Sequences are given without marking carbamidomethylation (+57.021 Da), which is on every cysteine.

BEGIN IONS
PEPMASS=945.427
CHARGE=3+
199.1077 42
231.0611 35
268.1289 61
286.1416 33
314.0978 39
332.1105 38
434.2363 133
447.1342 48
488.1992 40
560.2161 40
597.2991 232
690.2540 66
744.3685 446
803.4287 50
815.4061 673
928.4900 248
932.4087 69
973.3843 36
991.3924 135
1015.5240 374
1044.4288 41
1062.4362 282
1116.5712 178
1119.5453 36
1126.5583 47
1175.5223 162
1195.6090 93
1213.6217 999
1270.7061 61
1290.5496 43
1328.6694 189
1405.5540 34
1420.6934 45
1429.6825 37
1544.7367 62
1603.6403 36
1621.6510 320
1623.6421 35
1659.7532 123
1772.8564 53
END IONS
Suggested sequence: DKDESDGPFAIDDTDPTSLAFYSATR
ID confidence: very strong, 99%
Elemental formula: C122H180N30O48; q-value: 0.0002; Order taken from the database: D1-E4, S5-D6, G7-F9, D13-D15, S23-R26
Assigned peaks: 199.1077 (internal PT); 231.0611 (internal DD); 268.1289 (internal PTS-H2O); 286.1416 (internal PTS); 314.0978 (internal DES-H2O); 332.1105 (internal DES); 434.2363 (y4); 447.1342 (internal DESD); 488.1992 (b4); 597.2991 (y5); 690.2540 (b6); 744.3685 (y6); 815.4061 (y7); 928.4900 (y8); 973.3843 (b9-H2O); 991.3924 (b9); 1015.5240 (y9); 1044.4288 (b10-H2O); 1062.4362 (b10); 1116.5712 (y10); 1175.5223 (b11); 1195.6090 (y11-H2O); 1213.6217 (y11); 1290.5496 (b12); 1544.7367 (y14); 1603.6403 (b15-H2O); 1621.6510 (b15); 1659.7532 (y15)

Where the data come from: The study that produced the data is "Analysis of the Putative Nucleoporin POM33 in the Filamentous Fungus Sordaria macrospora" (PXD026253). Species: Sordaria macrospora. Experimental condition: material: mycelium; medium: biomalt maize medium (BMM), liquid; time: 3 days growth; extract: anti-TagRFP-T pulldown, in-gel tryptic digest. Proteins were subjected to digestion with trypsin. Acquired on Q Exactive HF. Processing: isotope clusters collapsed and converted to charge 1; other peaks left as measured.